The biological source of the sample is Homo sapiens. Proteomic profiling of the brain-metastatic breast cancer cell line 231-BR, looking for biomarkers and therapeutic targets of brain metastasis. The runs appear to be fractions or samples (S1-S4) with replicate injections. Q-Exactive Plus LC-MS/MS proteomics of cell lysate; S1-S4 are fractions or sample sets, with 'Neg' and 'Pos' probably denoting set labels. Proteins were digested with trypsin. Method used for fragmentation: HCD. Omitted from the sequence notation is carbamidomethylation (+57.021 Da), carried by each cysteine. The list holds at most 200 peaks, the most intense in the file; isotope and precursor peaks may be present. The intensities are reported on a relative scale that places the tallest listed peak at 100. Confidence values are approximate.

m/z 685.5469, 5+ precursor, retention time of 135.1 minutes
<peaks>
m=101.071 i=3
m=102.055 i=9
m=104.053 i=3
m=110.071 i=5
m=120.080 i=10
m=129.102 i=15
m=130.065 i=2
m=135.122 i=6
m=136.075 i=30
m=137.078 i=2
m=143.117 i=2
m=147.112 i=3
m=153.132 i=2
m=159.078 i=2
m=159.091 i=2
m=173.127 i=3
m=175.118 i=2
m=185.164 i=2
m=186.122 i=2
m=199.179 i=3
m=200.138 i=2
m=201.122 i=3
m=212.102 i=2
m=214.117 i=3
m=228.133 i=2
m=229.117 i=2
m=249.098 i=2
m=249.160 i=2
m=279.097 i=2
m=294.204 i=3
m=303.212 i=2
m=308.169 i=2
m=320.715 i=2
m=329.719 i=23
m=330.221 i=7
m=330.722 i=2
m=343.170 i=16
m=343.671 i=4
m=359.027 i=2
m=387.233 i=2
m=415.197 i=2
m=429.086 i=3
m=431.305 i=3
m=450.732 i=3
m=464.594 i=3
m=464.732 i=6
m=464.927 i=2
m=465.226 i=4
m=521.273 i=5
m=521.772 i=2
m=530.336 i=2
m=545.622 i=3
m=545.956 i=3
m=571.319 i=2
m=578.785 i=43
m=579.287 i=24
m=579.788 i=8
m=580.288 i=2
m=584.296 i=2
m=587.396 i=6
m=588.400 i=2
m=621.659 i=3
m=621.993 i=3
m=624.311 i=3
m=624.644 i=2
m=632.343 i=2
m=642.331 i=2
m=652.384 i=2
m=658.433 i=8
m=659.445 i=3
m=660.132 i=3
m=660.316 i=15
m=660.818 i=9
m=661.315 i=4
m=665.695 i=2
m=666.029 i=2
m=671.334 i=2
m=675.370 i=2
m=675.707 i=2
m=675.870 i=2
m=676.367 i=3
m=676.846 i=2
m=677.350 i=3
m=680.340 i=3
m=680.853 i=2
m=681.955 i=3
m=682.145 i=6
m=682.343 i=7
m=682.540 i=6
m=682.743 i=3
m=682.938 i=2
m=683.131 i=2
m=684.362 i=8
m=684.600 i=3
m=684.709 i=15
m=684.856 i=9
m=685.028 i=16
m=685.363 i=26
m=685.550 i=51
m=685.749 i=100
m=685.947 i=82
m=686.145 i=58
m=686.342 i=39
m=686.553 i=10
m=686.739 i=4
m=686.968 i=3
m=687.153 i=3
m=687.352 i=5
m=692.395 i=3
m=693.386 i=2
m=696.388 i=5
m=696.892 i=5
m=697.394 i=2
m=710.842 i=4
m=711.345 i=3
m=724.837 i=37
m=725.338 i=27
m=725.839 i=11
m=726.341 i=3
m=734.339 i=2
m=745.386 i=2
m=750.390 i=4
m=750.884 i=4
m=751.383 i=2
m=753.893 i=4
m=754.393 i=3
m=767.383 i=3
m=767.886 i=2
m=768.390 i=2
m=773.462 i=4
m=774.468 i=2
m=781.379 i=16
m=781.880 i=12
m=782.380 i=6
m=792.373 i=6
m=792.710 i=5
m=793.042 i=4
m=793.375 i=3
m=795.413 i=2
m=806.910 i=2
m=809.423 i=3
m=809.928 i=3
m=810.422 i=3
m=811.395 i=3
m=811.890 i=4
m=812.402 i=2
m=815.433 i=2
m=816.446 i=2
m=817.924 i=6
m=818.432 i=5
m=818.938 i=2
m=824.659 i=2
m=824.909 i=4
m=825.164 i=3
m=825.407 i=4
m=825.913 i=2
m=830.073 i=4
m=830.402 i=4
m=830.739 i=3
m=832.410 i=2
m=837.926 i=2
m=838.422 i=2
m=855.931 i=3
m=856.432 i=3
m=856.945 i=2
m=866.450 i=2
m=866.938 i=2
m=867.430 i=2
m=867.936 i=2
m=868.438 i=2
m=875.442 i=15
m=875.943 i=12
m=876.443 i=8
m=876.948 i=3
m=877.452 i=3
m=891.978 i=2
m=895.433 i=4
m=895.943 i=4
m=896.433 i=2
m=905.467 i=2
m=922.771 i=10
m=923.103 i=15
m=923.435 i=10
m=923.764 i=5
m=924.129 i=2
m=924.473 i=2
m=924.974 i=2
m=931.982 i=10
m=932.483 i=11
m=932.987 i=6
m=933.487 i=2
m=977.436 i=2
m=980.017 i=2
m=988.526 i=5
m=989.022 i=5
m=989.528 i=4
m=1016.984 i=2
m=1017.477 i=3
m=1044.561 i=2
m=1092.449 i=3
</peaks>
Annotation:
  147.112 y1 +K
  303.212 y2 +R
  431.305 y3 +K
  587.396 y5 +GV
  294.204 y5++
  658.433 y6 +A
  329.719 y6++
  773.462 y7 +D
  387.233 y7++
  696.388 y12++
  464.594 y12+++
  753.893 y13++ +D
  817.924 y14++ +Q
  545.622 y14+++
  875.442 y15++ +D
  931.982 y16++ +I
  621.659 y16+++
  988.526 y17++ +L
  343.170 b6++
  229.117 b6+++
  415.197 b8++ +GS
  464.732 b9++ +V
  521.273 b10++ +I
  578.785 b11++ +D
  660.316 b12++ +Y
  724.837 b13++ +E
  781.379 b14++ +L
  837.926 b15++ +I
  895.433 b16++ +D
  1016.984 b18++ +QD
  792.373 b21+++ +ARD
  830.073 b22+++ +L
  922.771 b24+++ +YD
  129.102 y1-H2O
  745.386 y13-NH3++
  809.423 y14-NH3++
  866.938 y15-NH3++
  980.017 y17-NH3++
  682.145 precursor-NH3^5
  685.550 precursor^5
  228.133 int(AGV)
  279.097 int(DY)
  101.071 imm(Q)
  102.055 imm(E)
  136.075 imm(Y)
  137.078 imm(Y) isotope
  330.221 y6++ isotope
  330.722 y6++ 2nd isotope
  343.671 b6++ isotope
  464.927 y12+++ isotope
  521.772 b10++ isotope
  545.956 y14+++ isotope
  579.287 b11++ isotope
  579.788 b11++ 2nd isotope
  580.288 b11++ 3rd isotope
  588.400 y5 isotope
  621.993 y16+++ isotope
  660.818 b12++ isotope
  661.315 b12++ 2nd isotope
  682.343 precursor-NH3^5 isotope
  682.540 precursor-NH3^5 2nd isotope
  682.743 precursor-NH3^5 3rd isotope
  685.749 precursor^5 isotope
  685.947 precursor^5 2nd isotope
  686.145 precursor^5 3rd isotope
  696.892 y12++ isotope
  697.394 y12++ 2nd isotope
  725.338 b13++ isotope
  725.839 b13++ 2nd isotope
  726.341 b13++ 3rd isotope
  754.393 y13++ isotope
  774.468 y7 isotope
  781.880 b14++ isotope
  782.380 b14++ 2nd isotope
  792.710 b21+++ isotope
  793.042 b21+++ 2nd isotope
  793.375 b21+++ 3rd isotope
  809.928 y14-NH3++ isotope
  818.432 y14++ isotope
  818.938 y14++ 2nd isotope
  830.402 b22+++ isotope
  830.739 b22+++ 2nd isotope
  838.422 b15++ isotope
  875.943 y15++ isotope
  876.443 y15++ 2nd isotope
  876.948 y15++ 3rd isotope
  923.103 b24+++ isotope
  923.435 b24+++ 2nd isotope
  923.764 b24+++ 3rd isotope
  932.483 y16++ isotope
  932.987 y16++ 2nd isotope
  933.487 y16++ 3rd isotope
  989.022 y17++ isotope
  989.528 y17++ 2nd isotope
  1017.477 b18++ isotope
Putative IDs:
1) GRRAEDGSVIDYELIDQDARDLYDAGVKRK: 0.99
Cleavages seen: 20 of 29